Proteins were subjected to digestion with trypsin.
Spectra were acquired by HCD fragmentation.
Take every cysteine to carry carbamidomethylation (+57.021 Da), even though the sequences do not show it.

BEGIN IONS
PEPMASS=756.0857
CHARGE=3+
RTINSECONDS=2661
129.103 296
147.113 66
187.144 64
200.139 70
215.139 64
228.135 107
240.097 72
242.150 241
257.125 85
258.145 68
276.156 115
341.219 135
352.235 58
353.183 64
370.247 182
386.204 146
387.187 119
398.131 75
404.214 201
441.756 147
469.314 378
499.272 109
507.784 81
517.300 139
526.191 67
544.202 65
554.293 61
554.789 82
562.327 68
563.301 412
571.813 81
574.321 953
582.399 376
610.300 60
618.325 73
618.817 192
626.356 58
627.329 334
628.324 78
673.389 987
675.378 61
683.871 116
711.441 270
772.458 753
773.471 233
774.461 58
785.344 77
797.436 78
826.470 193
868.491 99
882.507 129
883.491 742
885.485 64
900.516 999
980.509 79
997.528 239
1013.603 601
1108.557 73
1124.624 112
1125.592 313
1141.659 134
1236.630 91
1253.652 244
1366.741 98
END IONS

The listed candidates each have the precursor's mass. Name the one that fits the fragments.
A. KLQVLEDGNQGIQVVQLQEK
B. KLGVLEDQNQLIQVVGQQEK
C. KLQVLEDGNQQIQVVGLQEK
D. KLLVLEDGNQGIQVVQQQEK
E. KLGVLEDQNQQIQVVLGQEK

C

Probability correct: 0.99
Annotated peaks: 147.113 y1 +K, 276.156 y2 +E, 404.214 y3 +Q, 517.300 y4 +L, 574.321 y5 +G, 673.389 y6 +V, 772.458 y7 +V, 900.516 y8 +Q, 1013.603 y9 +I, 1141.659 y10 +Q, 370.247 b3 +KLQ, 469.314 b4 +V, 582.399 b5 +L, 711.441 b6 +E, 826.470 b7 +D, 883.491 b8 +G, 997.528 b9 +N, 499.272 b9++, 1125.592 b10 +Q, 563.301 b10++, 1253.652 b11 +Q, 627.329 b11++, 1366.741 b12 +I, 683.871 b12++, 797.436 b14++ +QV, 129.103 y1-H2O, 258.145 y2-H2O, 386.204 y3-H2O, 387.187 y3-NH3, 882.507 y8-H2O, 441.756 y8-H2O++, 1124.624 y10-NH3, 562.327 y10-H2O++, 626.356 y11-H2O++, 352.235 b3-H2O, 980.509 b9-NH3, 1108.557 b10-NH3, 554.293 b10-H2O++, 554.789 b10-NH3++, 1236.630 b11-NH3, 618.325 b11-H2O++, 618.817 b11-NH3++, 200.139 QV-CO internal, 228.135 QV internal, 242.150 LQ internal, 257.125 QQ internal, 341.219 LQV internal